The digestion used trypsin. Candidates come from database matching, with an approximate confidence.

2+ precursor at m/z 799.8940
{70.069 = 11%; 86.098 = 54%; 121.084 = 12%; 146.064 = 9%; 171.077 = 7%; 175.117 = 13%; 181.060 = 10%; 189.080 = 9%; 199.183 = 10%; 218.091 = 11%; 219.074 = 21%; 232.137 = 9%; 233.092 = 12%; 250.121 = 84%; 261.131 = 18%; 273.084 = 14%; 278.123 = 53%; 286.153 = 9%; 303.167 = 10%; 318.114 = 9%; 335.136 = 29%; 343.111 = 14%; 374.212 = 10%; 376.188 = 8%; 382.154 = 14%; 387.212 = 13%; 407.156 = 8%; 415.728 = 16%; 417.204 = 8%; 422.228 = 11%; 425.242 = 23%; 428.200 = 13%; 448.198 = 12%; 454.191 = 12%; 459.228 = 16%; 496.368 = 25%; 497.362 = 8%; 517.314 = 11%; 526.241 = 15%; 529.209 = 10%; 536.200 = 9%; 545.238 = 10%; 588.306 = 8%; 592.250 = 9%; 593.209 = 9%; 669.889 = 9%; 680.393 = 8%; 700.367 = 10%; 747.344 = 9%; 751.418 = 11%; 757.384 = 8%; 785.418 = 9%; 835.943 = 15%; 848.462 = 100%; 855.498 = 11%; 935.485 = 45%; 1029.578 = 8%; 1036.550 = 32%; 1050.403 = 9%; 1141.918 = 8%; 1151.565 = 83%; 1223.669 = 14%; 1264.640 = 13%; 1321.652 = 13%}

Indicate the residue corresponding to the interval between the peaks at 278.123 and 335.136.
Subtraction gives 57.013, which matches the residue mass of glycine (G) (57.021).

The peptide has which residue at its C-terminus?
R (arginine).

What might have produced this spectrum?
NYGIDTSPAYTIAGR - secure, 99%

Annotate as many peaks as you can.
175.117 y1
232.137 y2
303.167 y3
517.314 y5
680.393 y6
751.418 y7
848.462 y8
935.485 y9
1036.550 y10
1151.565 y11
1264.640 y12
1321.652 y13
278.123 b2
335.136 b3
286.153 y3-17
415.728 y8-18(2+)
459.228 y9-18(2+)
318.114 b3-17
545.238 b5-18
250.121 a2
86.098 Imm-L/I

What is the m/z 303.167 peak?
That peak, m/z 303.167, is y3: the last 3 residues (AGR), charge 1+.

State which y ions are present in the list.
y1, y2, y3, y5, y6, y7, y8, y9, y10, y11, y12 and y13.

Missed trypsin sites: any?
Zero missed sites.